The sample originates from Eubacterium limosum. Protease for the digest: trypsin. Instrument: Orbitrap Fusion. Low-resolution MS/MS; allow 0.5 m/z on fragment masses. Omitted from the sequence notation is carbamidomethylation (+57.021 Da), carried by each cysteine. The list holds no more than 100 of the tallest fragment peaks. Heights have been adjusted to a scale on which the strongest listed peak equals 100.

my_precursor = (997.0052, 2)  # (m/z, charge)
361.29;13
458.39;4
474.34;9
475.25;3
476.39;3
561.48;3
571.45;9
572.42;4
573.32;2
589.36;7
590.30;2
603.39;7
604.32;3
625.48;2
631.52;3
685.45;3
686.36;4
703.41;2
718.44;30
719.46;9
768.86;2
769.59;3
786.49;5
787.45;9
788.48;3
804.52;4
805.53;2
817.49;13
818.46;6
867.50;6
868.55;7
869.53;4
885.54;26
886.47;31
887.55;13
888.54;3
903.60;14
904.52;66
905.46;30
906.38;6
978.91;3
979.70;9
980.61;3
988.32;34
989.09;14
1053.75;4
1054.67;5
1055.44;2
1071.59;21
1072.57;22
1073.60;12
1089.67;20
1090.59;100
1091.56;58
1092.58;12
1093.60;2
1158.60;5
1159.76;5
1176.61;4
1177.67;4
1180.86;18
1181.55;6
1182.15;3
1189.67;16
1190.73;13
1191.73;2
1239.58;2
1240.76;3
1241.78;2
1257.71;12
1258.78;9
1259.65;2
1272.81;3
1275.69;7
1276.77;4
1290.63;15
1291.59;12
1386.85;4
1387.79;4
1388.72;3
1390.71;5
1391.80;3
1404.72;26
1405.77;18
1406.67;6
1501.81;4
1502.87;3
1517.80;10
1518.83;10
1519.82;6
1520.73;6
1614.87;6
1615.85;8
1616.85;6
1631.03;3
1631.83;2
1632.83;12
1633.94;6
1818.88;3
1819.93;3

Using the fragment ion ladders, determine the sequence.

The uncharged mass of the precursor at m/z 997.0052 (2+) is 1991.996 Da.

The y series is read from the C-terminus and starts from water plus a proton (19.018):
y(n) 361.29: +342.27 = possibly R + W (order not shown)
y(n) 474.34: +113.05 = L/I
y(n) 603.39: +129.05 = E
y(n) 718.44: +115.05 = D
y(n) 817.49: +99.05 = V
y(n) 904.52: +87.03 = S
y(n) 1090.59: +186.07 = W
y(n) 1189.67: +99.08 = V
y(n) 1290.63: +100.96 = T
y(n) 1404.72: +114.09 = N
y(n) 1517.80: +113.08 = L/I
y(n) 1631.03: +113.23 = L/I
From the end of the y ladder to the whole peptide (MH+): 361.97 = residues left unassigned

b ladder from the N-terminus, baseline proton = 1.007:
b(n) 476.39: +475.38 = residues left unassigned
b(n) 589.36: +112.97 = L/I
b(n) 703.41: +114.05 = N
b(n) 804.52: +101.11 = T
b(n) 903.60: +99.08 = V
b(n) 1089.67: +186.07 = W
b(n) 1176.61: +86.94 = S
b(n) 1275.69: +99.08 = V
b(n) 1390.71: +115.02 = D
b(n) 1519.82: +129.11 = E
b(n) 1632.83: +113.01 = L/I
b(n) 1818.88: +186.05 = possibly W, or A + D, or E + G, or S + V (order not shown)
From the last b ion to the whole peptide (MH+, less water): 156.11 = R

These steps get as far as [361.97 Da]LLNTVWSVDEL[186.05 Da]R, leaving the gaps open. Mass does not tell L from I, so L stands for either.

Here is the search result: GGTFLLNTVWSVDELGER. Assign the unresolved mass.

Gap 361.97 -> GGTF (362.159)
Gap 186.05 -> GE (186.064)
Its calculated mass is 1991.995 Da, and the precursor gives 1991.996.

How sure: 99%
Assignments: y9 1090.59 | y8 904.52 | y9 13C 1091.56 | precursor-H2O^2 988.32 | y8-H2O or b9-NH3 886.47 | y6 718.44 | y8 13C 905.46 | y12 1404.72 | b9-H2O 885.54 | y9-H2O or b10-NH3 1072.57 | b10-H2O 1071.59 | b10 1089.67 | y12 13C 1405.77 | y10 1189.67 | y11 1290.63 | b9 903.60 | y10 13C 1190.73 | y3 361.29 | y7 817.49 | y11 13C 1291.59 | b15 1632.83 | b12-H2O 1257.71 | y13 13C 1518.83 | y13 1517.80 | y6 13C 719.46 | b6-H2O 571.45 | y4 474.34 | b12-H2O 13C 1258.78 | b8-NH3 787.45 | b15-NH3 1615.85 | b12 1275.69 | y5 603.39 | b6 589.36 | b14 1519.82 | b15-H2O 1614.87 | b14 13C 1520.73 | b15 13C 1633.94 | y7 13C 818.46 | b15-NH3 13C 1616.85 | b13 1390.71 | b8-H2O 786.49 | b11-H2O 1158.60 | y12-NH3 1387.79 | b11 1176.61 | b14-H2O 1501.81 | b8 804.52 | b12 13C 1276.77 | b7-NH3 686.36 | b5-H2O 458.39 | b11 13C 1177.67 | y12-NH3 13C 1388.72 | b5 476.39 | b17 13C 1819.93 | y5 13C 604.32 | a6 561.48 | b13 13C 1391.80 | b17 1818.88 | y4 13C 475.25 | b8-NH3 13C 788.48 | b7-H2O 685.45 | y14 1631.03 | b8 13C 805.53 | y14 13C 1631.83 | b6 13C 590.30 | b7 703.41